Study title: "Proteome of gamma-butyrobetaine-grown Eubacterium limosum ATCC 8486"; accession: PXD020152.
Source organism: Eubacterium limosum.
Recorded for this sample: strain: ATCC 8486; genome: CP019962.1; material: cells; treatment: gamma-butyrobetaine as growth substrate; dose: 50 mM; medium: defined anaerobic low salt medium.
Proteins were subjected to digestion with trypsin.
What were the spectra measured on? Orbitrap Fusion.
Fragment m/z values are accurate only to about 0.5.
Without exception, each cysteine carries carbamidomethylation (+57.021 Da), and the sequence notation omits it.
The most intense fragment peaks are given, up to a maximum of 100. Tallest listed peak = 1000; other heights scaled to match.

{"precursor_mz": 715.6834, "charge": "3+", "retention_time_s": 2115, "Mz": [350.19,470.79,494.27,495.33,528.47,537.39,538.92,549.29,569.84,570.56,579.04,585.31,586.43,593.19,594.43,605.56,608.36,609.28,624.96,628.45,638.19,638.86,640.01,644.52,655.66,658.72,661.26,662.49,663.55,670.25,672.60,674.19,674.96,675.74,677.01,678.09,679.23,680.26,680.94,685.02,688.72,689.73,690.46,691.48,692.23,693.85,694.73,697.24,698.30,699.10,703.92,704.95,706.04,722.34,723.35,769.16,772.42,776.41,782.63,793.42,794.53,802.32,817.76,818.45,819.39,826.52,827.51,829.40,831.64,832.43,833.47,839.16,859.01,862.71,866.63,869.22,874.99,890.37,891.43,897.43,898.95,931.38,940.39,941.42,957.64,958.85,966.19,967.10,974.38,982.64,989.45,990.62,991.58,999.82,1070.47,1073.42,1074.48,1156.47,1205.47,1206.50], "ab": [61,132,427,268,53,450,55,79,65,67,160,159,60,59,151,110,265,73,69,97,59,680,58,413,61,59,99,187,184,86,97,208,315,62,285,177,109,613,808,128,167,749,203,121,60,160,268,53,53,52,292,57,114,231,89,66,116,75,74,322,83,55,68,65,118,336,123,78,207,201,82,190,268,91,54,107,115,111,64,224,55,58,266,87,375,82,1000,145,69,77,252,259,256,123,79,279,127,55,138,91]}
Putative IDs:
- ITPLCSFAVSEFANNPSYK (0.99)
Elemental formula: C97H145N23O30S; Theoretical neutral mass: 2144.0248 Da; Intensity explained: 29%
Marked peaks:
y4	494.27
y5	608.36
y6	722.34
y7	793.42
y8	940.39
y8++	470.79
y10	1156.47
y10++	579.04
y11++	628.45
y17++	966.19
b5	585.31
b7	819.39
b8	890.37
b9	989.45
b10++	538.92
b12++	677.01
b15++	826.52
b16++	874.99
y7-NH3	776.41
b11-H2O++	594.43
b5 isotope	586.43
y5 isotope	609.28
y6 isotope	723.35
y7 isotope	794.53
b8 isotope	891.43
y8 isotope	941.42